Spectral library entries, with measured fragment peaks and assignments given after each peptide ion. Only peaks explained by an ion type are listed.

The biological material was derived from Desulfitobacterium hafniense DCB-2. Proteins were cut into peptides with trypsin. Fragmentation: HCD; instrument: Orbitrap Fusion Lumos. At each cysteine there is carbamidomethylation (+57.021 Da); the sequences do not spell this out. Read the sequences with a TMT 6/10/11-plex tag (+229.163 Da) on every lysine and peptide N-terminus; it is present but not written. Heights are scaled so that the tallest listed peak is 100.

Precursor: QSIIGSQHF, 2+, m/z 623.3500
101.072 4 imm Q
110.072 100 imm H
120.082 2 imm F
145.062 2 int GS
171.114 2 int IG
173.130 2 int SI-CO
201.125 2 int SI
216.100 1 int SQ
230.172 13 intact tag
266.127 2 int QH
285.137 13 y2-H2O
303.148 35 y2
330.237 8 a1
358.232 20 b1
410.182 2 int GSQH
414.181 4 y3-NH3
417.270 5 a2
427.255 5 b2-H2O
445.265 39 b2
530.355 19 a3
532.296 2 b8-NH3++
540.340 10 b3-H2O
558.350 59 b3
575.262 3 y5
643.441 4 a4
671.435 32 b4
688.347 2 y6
728.457 37 b5
787.495 12 a6
797.479 16 b6-H2O
815.490 32 b6
915.554 13 a7
925.539 10 b7-H2O
943.549 25 b7
Assignment confidence: near certain, 99%

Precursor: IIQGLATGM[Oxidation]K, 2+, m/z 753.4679
230.172 100 intact tag
242.152 3 int GLA
299.174 6 int IQG
315.262 41 a1
343.258 55 b1
376.280 16 y1
428.348 9 a2
456.343 31 b2
459.318 7 y2-CH4SO
516.340 19 y3-CH4SO
556.408 7 a3
580.339 2 y3
584.403 22 b3
617.388 21 y4-CH4SO
641.425 24 b4
681.387 2 y4
688.426 19 y5-CH4SO
721.468 52 precursor-CH4SO++
797.553 2 a6
801.511 6 y6-CH4SO
825.548 16 b6
858.534 24 y7-CH4SO
898.601 3 a7
926.597 8 b7
983.618 5 b8
986.593 15 y8-CH4SO
1066.656 3 b9-CH4SO
1099.678 21 y9-CH4SO
Assignment confidence: near certain, 99%

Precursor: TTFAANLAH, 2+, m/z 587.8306
110.072 39 imm H
120.082 2 imm F
156.078 93 y1
186.089 3 int AN
200.141 1 int NL-CO
209.106 9 y2-H2O
227.116 22 y2
228.137 1 int NL
230.173 9 intact tag
257.127 1 int AAN
299.175 1 int ANL
303.226 3 a1
331.222 9 b1
340.202 2 y3
404.275 2 a2
414.260 3 b2-H2O
432.270 16 b2
551.345 10 a3
561.329 4 b3-H2O
579.340 33 b3
622.383 8 a4
632.367 1 b4-H2O
650.378 59 b4
693.421 7 a5
721.416 63 b5
807.464 18 a6
817.449 2 b6-H2O
835.459 100 b6
920.550 8 a7
930.533 1 b7-H2O
948.544 21 b7
991.587 1 a8
1002.556 2 b8-NH3
1019.582 8 b8
Assignment confidence: near certain, 99%